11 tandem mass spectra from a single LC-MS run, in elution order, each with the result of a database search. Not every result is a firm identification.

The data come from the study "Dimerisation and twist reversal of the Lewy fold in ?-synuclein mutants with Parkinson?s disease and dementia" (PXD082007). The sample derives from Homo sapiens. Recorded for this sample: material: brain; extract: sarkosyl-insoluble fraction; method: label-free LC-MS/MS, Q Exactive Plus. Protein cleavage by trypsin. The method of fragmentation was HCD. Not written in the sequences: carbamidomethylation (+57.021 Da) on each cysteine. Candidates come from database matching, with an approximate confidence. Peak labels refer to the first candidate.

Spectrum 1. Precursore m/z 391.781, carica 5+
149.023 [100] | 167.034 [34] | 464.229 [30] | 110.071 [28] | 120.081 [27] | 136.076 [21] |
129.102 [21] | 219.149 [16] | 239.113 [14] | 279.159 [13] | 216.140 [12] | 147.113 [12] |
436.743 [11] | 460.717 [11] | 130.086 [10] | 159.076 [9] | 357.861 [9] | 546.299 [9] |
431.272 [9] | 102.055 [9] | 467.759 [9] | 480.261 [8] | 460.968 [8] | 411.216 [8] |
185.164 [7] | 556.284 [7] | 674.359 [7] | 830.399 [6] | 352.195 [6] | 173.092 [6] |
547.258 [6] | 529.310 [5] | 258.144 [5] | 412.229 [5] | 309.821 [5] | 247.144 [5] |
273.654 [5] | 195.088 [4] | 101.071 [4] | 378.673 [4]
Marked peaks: 101.071 Q immonium, 102.055 E immonium, 110.071 H immonium, 120.081 F immonium, 129.102 y1-H2O, 130.086 y1-NH3, 136.076 Y immonium, 147.113 y1, 159.076 a2, 258.144 y2-NH3, 378.673 b6^2, 412.229 y3, 547.258 y13^3
Match: DAEFRHDSGYEVHHQK
Certainty: 0.75
Precursor neutral mass: 1953.869 Da

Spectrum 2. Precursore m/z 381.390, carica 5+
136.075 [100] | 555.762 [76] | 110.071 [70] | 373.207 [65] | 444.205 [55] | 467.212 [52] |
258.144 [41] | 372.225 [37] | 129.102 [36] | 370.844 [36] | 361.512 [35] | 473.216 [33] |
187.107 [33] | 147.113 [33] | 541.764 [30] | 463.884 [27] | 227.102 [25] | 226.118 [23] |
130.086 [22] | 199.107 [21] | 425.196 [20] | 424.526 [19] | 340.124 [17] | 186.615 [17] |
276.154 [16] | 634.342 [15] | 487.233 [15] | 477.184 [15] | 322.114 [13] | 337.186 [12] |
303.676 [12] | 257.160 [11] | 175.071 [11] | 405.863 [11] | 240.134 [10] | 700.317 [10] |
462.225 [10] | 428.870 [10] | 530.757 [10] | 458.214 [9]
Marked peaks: 110.071 H immonium, 129.102 y1-H2O, 130.086 y1-NH3, 136.075 Y immonium, 147.113 y1, 175.071 a2, 187.107 y3^2, 199.107 int PQ(deam)-CO, 227.102 int PQ(deam), 258.144 y2-H2O, 276.154 y2, 322.114 b3-H2O, 340.124 b3, 370.844 b10^3, 373.207 y3, 425.196 b11^3, 444.205 b12^3, 473.216 b13^3, 477.184 b4, 487.233 b9^2, 555.762 b10^2, 634.342 int PARTAH, 700.317 b13-H2O^2
Match: DSHHPARTAHYGSLPQ(deam)K
Certainty: 0.70
Other candidates: DSHHPARTAHYGSLPQK picked at isotope +1 (0.25)
A deamidated peptide is hard to tell from a heavier isotope of the unmodified one.
Precursor neutral mass: 1901.914 Da

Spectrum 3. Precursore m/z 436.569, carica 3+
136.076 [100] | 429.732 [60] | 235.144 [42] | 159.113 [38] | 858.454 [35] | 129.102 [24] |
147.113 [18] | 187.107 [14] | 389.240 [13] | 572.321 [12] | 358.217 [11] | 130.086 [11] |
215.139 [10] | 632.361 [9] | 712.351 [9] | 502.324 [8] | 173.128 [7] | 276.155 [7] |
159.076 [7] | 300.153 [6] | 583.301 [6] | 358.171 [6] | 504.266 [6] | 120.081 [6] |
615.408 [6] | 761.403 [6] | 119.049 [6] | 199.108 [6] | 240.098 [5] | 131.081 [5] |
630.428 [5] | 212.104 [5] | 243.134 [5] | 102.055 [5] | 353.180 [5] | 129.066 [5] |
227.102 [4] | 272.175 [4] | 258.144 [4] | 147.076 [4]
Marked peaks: 102.055 E immonium, 129.102 y1-H2O, 130.086 y1-NH3, 136.076 Y immonium, 147.113 y1, 159.113 int VS-CO, 187.107 int VS, 199.108 int PE-CO, 215.139 int LE-CO, 227.102 int PE, 235.144 a2, 243.134 int LE, 258.144 y2-H2O, 276.155 y2, 389.240 y3, 429.732 y7^2, 504.266 y4, 572.321 y10^2, 632.361 y5, 712.351 int PEKDLE, 761.403 y6, 858.454 y7
Match: YVSVPEKDLEK picked at isotope +1
Certainty: 0.99
Matched intensity: 80% | Precursor neutral mass: 1306.685 Da (M+1 peak)

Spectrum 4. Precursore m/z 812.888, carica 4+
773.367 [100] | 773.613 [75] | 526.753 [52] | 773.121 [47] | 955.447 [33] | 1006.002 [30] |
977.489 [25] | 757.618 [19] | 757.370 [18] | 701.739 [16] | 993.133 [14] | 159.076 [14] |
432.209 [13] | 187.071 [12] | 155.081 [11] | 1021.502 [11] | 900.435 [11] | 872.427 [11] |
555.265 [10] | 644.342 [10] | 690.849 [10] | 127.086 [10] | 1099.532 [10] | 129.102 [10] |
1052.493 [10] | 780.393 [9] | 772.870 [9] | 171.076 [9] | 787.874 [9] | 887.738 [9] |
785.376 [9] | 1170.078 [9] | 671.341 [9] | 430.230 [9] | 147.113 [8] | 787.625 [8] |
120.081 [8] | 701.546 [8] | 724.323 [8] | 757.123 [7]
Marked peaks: 129.102 y1-H2O, 147.113 y1, 159.076 a2, 187.071 b2, 432.209 y4, 526.753 y11^2, 555.265 y12^2, 780.393 y25^3, 785.376 y8, 955.447 y10, 1021.502 y34^3, 1052.493 y11, 1170.078 y25^2
Match: GEPGGP(ox)GADGVPGKDGPRGPTGPIGPP(ox)GPAGQP(ox)GDK
Certainty: 0.15
Other candidates: GEP(ox)GGPGADGVPGKDGPRGPTGPIGPP(ox)GPAGQP(ox)GDK (0.15); GEPGGPGADGVP(ox)GKDGPRGPTGPIGPP(ox)GPAGQP(ox)GDK (0.05)
Same sequence; the site is what is uncertain.
Precursor neutral mass: 3247.523 Da

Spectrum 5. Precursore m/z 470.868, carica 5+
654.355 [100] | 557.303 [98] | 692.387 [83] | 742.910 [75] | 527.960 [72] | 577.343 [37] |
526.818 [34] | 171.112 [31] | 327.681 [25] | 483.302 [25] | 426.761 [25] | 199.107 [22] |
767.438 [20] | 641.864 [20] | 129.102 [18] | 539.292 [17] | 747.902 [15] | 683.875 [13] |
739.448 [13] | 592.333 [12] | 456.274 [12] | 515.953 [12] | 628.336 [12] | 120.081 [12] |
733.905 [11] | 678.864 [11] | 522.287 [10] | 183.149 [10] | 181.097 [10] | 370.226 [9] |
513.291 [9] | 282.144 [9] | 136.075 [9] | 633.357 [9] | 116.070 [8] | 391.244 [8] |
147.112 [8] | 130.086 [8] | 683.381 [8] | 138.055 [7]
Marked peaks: 129.102 y1-H2O, 130.086 y1-NH3, 147.112 y1, 171.112 int PT-CO, 181.097 int PT-H2O, 199.107 int PT, 327.681 b6^2, 391.244 y6^2, 426.761 y7^2, 483.302 y8^2, 526.818 y9^2, 527.960 y14^3, 539.292 b5-H2O, 557.303 b5, 577.343 y10^2, 641.864 y11^2, 654.355 b6, 683.381 y12-H2O^2, 683.875 y12-NH3^2, 692.387 y12^2, 733.905 y13-H2O^2, 739.448 a7, 742.910 y13^2, 767.438 b7
Match: ARLTDPIPTTETSIAPRQRPK picked at isotope +2
Certainty: 0.99
Matched intensity: 82% | Precursor neutral mass: 2349.304 Da (M+2 peak)

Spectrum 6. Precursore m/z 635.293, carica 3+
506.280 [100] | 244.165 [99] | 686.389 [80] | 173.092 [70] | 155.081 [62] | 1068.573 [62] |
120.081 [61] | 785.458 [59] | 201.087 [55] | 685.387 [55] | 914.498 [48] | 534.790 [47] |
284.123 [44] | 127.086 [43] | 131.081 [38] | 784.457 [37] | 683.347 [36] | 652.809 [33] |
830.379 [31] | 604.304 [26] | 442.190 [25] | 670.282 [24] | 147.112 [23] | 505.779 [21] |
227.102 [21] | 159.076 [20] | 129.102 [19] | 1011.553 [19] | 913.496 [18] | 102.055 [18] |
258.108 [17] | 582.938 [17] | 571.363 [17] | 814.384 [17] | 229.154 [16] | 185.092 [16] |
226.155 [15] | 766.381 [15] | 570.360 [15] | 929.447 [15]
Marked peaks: 102.055 E immonium, 120.081 F immonium, 129.102 y1-H2O, 131.081 a2, 147.112 y1, 159.076 b2, 652.809 y11^2, 683.347 y6, 766.381 y7-CH4SO, 830.379 y7, 929.447 y8
Match: SAPSADAPMFVM(ox)GVNHEK
Certainty: 0.80
Other candidates: SAPSADAPM(ox)FVMGVNHEK (0.05)
Same sequence; the site is what is uncertain.
Precursor neutral mass: 1902.857 Da

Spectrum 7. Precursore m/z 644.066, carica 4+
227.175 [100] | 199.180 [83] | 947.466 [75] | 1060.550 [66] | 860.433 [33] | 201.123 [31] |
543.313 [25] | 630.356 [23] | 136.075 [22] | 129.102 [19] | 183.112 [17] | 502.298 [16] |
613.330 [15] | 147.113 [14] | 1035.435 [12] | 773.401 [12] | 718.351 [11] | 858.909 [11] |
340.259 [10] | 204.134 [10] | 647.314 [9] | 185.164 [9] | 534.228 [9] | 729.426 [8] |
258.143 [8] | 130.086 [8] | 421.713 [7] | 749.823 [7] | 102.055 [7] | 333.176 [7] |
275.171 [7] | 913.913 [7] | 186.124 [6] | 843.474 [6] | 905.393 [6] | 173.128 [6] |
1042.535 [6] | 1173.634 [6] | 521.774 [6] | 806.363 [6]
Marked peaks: 102.055 a1, 129.102 y1-H2O, 130.086 y1-NH3, 136.075 Y immonium, 147.113 y1, 201.123 a2, 258.143 y2-NH3, 275.171 y2, 502.298 y4, 534.228 b5-H2O, 613.330 y5-NH3, 630.356 y5, 647.314 b6-H2O, 718.351 b7-H2O, 729.426 y6, 749.823 b14-H2O^2, 806.363 b15-H2O^2, 843.474 y7, 913.913 b17-H2O^2, 1035.435 b10-H2O
Match: EVEGHLASDDYGKDLTNVQNLQK
Certainty: 0.90
Matched intensity: 33% | Precursor neutral mass: 2572.235 Da

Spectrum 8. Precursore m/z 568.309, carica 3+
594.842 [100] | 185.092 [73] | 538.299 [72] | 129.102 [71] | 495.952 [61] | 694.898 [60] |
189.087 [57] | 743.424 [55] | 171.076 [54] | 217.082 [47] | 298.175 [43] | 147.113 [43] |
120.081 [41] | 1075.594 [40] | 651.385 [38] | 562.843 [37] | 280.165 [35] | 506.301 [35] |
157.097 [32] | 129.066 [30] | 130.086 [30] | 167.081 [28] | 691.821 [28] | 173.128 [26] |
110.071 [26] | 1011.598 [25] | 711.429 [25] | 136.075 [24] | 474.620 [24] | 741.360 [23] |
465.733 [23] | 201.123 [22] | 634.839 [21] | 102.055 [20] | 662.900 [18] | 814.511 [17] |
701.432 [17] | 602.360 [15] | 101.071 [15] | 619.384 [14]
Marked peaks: 102.055 E immonium, 129.102 y1-H2O, 130.086 y1-NH3, 147.113 y1, 157.097 int PS-CO, 167.081 int PS-H2O, 173.128 int SI-CO, 185.092 int PS, 189.087 a2, 201.123 int SI, 217.082 b2, 280.165 int PSI-H2O, 298.175 int PSI, 495.952 y14^3, 506.301 y10-CH4SO^2, 538.299 y10^2, 562.843 y11-CH4SO^2, 594.842 y11^2, 602.360 y5, 619.384 y12-CH4SO^2, 651.385 y12^2, 662.900 y13-CH4SO^2, 694.898 y13^2, 701.432 y6, 711.429 y14-CH4SO^2, 743.424 y14^2, 814.511 y7, 1011.598 y10-CH4SO, 1075.594 y10
Match: TDPSILGGM(ox)IVRIGEK picked at isotope +1
Certainty: 0.99
Matched intensity: 79% | Precursor neutral mass: 1701.905 Da (M+1 peak)

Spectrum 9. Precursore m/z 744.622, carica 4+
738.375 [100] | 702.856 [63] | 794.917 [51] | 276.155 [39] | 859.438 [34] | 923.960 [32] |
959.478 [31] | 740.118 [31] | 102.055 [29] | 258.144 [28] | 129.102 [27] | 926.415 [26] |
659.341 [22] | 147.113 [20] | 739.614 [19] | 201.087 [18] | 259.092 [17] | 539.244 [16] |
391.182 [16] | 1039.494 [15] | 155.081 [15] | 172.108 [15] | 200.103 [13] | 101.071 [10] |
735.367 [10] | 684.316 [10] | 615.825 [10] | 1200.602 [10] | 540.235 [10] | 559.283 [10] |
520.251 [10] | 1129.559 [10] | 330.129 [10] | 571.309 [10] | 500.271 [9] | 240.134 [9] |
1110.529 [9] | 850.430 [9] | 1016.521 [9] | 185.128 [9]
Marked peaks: 101.071 a1, 102.055 E immonium, 129.102 y1-H2O, 147.113 y1, 172.108 a2, 185.128 int LA, 200.103 b2, 201.087 int AE, 258.144 y2-H2O, 259.092 int EE, 276.155 y2, 330.129 int AEE, 391.182 y3, 500.271 int LEKE, 520.251 b9-NH3^2, 539.244 b5-H2O, 559.283 y10^2, 615.825 y11^2, 659.341 y12^2, 684.316 b12-H2O^2, 702.856 y13^2, 738.375 y14^2, 739.614 precursor-H2O^4, 794.917 y15^2, 850.430 y16-H2O^2, 859.438 y16^2, 923.960 y17^2, 926.415 b8-NH3, 959.478 y18^2, 1039.494 b9-NH3, 1110.529 b10-NH3, 1200.602 y22-NH3^2
Match: QADLEKEELAEELASSLSGRNALQDEK picked at isotope +2
Certainty: 0.98
Matched intensity: 88% | Precursor neutral mass: 2974.459 Da (M+2 peak)

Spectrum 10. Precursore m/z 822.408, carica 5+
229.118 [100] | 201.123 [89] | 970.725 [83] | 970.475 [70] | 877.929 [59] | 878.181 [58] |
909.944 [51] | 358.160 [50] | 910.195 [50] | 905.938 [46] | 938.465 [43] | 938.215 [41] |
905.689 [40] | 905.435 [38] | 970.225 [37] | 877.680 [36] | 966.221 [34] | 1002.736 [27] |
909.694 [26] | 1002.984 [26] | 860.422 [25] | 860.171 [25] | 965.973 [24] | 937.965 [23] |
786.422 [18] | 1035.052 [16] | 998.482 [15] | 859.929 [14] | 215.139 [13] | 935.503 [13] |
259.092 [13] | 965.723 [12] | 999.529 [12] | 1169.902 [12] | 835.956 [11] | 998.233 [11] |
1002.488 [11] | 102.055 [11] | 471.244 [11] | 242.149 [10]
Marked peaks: 102.055 E immonium, 201.123 a2, 229.118 b2, 358.160 b3, 471.244 b4, 786.422 y13^2, 835.956 y14^2, 935.503 y16^2, 999.529 y17^2, 1035.052 y18^2, 1169.902 y30^3
Match: VEELQACVETARQEQHEAQAQVAELELQLRSEQQK picked at isotope +2
Certainty: 0.75
Precursor neutral mass: 4107.004 Da (M+2 peak)

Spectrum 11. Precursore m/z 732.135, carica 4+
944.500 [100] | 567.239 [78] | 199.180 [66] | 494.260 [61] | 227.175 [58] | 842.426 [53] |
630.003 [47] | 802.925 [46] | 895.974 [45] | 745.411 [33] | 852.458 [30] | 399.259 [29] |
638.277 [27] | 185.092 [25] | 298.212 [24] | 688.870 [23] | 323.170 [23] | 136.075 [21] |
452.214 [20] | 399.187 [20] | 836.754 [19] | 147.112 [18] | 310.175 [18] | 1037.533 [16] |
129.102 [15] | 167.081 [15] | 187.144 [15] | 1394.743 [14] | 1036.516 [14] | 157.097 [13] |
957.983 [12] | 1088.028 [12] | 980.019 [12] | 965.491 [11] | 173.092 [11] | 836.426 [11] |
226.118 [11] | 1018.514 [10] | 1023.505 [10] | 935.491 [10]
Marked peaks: 129.102 y1-H2O, 136.075 Y immonium, 147.112 y1, 157.097 int PS-CO, 167.081 int PS-H2O, 173.092 int AT, 185.092 int PS, 199.180 a2, 226.118 int PQ, 227.175 b2, 298.212 b3, 310.175 y2, 323.170 int PPQ, 399.187 int PSVD, 399.259 b4, 452.214 int PPQE, 494.260 y4, 567.239 int PPQED, 630.003 y17^3, 638.277 int PPQEDA, 688.870 y12^2, 745.411 y13^2, 802.925 y14^2, 842.426 y23^3, 852.458 y15^2, 895.974 y16^2, 935.491 y17-H2O^2, 944.500 y17^2, 965.491 b9, 980.019 y18^2, 1018.514 b10-H2O, 1037.533 y19^2
Match: ILATPPQEDAPSVDIANIRMPSLPSYK picked at isotope +2
Certainty: 0.99
Matched intensity: 90% | Precursor neutral mass: 2924.511 Da (M+2 peak)